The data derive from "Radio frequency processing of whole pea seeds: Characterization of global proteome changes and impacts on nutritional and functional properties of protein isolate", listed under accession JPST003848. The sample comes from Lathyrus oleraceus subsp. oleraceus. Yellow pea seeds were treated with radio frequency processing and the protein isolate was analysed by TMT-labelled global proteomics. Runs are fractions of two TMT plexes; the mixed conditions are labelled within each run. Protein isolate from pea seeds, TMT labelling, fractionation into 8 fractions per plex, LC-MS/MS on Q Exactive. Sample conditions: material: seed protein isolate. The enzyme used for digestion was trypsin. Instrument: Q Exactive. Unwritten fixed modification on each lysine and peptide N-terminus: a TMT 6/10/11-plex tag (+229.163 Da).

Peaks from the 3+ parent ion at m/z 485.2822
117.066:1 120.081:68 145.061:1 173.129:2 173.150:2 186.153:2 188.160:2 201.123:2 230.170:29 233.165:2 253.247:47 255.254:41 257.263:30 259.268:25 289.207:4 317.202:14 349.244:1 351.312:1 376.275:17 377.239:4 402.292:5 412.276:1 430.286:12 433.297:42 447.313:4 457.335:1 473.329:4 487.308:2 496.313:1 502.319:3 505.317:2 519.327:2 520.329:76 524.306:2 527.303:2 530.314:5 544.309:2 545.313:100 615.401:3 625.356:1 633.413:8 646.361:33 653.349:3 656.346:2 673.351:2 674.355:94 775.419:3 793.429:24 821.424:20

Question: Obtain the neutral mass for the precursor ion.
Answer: 1452.825 Da. Working: subtract the proton mass 1.00728 from the m/z, then multiply by 3.

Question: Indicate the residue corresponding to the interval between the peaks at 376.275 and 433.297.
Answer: That is a gap of 57.022, so it matches glycine (G) (residue mass 57.021).

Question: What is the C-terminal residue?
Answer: Lysine, i.e. K.

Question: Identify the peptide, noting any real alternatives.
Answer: SLDEFLSGK
Match confidence: 0.99

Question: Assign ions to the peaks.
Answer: {"376.275": "y1 +K", "433.297": "y2 +G", "520.329": "y3 +S", "633.413": "y4 +L", "317.202": "b1 +S", "430.286": "b2 +L", "545.313": "b3 +D", "674.355": "b4 +E", "821.424": "b5 +F", "502.319": "y3-H2O", "615.401": "y4-H2O", "412.276": "b2-H2O", "527.303": "b3-H2O", "656.346": "b4-H2O", "289.207": "a1", "402.292": "a2", "646.361": "a4", "793.429": "a5", "117.066": "int SG-CO", "145.061": "int SG", "173.129": "int LS-CO", "201.123": "int LS", "120.081": "F immonium", "230.170": "cleaved tag"}

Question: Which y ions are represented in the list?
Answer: y1, y2, y3 and y4.

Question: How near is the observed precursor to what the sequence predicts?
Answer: The calculated m/z is 485.2816, so the error is +1.2 ppm.